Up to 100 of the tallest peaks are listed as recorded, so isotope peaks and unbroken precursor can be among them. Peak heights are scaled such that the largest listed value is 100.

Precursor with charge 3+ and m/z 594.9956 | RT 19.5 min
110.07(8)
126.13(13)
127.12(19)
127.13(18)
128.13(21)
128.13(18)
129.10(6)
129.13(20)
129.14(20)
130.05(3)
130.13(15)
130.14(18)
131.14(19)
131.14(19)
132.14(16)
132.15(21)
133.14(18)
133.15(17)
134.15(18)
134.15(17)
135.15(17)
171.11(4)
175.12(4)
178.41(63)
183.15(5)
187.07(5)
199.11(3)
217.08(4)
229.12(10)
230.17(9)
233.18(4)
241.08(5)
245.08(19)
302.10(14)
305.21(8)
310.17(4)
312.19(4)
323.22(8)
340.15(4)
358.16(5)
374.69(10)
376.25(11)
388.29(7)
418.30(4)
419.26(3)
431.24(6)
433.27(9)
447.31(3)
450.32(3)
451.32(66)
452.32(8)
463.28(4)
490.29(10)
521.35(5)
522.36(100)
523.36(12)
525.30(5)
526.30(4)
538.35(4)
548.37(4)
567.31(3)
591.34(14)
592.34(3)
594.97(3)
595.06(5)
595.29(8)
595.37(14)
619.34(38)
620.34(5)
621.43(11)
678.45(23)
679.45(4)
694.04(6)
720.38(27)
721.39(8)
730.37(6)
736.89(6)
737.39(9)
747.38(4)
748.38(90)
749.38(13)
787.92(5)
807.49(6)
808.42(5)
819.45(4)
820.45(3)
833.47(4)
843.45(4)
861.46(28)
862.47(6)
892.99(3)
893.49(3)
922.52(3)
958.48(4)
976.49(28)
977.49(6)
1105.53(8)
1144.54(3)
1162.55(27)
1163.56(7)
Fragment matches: tag reporter = 126.13, tag reporter = 127.12, tag reporter = 127.13, tag reporter = 128.13, tag reporter = 128.13, tag reporter = 129.13, tag reporter = 129.14, tag reporter = 130.13, tag reporter = 130.14, tag reporter = 131.14, tag reporter = 131.14, tag reporter = 132.14, tag reporter = 132.15, tag reporter = 133.14, tag reporter = 133.15, tag reporter = 134.15, tag reporter = 134.15, tag reporter = 135.15, int(VA) = 171.11, int(GE) = 187.07, int(DE-CO) = 217.08, int(LD) = 229.12, int(DE) = 245.08, int(DEG) = 302.10, cleaved tag = 305.21, int(ELD-H2O) = 340.15, int(ELD) = 358.16, b1+ = 376.25, b2+ = 433.27, y1+ = 451.32, y1+ isotope = 452.32, b3+ = 490.29, y2+ = 522.36, y2+ isotope = 523.36, a4+ = 591.34, a4+ isotope = 592.34, b4+ = 619.34, b4+ isotope = 620.34, y3+ = 621.43, y4+ = 678.45, y4+ isotope = 679.45, a5+ = 720.38, a5+ isotope = 721.39, b5-H2O+ = 730.37, b5+ = 748.38, b5+ isotope = 749.38, y5+ = 807.49, a6+ = 833.47, b6-H2O+ = 843.45, b6+ = 861.46, b6+ isotope = 862.47, y6+ = 922.52, b7-H2O+ = 958.48, b7+ = 976.49, b7+ isotope = 977.49, b8+ = 1105.53, b9-H2O+ = 1144.54, b9+ = 1162.55, b9+ isotope = 1163.56
Rank 1: [TMTpro]-AGGEELDEGVAK[TMTpro]
Certainty: 99%
Close rivals: none
Molecular formula: C64[13C]14H129N15[15N]4O27
Calculated mass: 1781.9656 Da
Source protein: Leucine-rich repeat flightless-interacting protein 1 (LRRFIP1, Q32MZ4)
Location: 691-702
Species: Homo sapiens
Observed mass: 1781.965 Da
Order taken from the database: none

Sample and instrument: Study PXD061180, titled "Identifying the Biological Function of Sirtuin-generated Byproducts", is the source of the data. Sample from Homo sapiens. Experimental condition: strain: HCT116; material: cell lysate; extract: soluble fraction after 48-58 °C heat gradient; multiplexed treatments: water control, O-acetyl-ADP-ribose, ADP-ribose, nicotinamide, NAD, AMP (1 mM each). Digestion was done with trypsin. The spectra come from Orbitrap Fusion Lumos, and fragmentation was by HCD.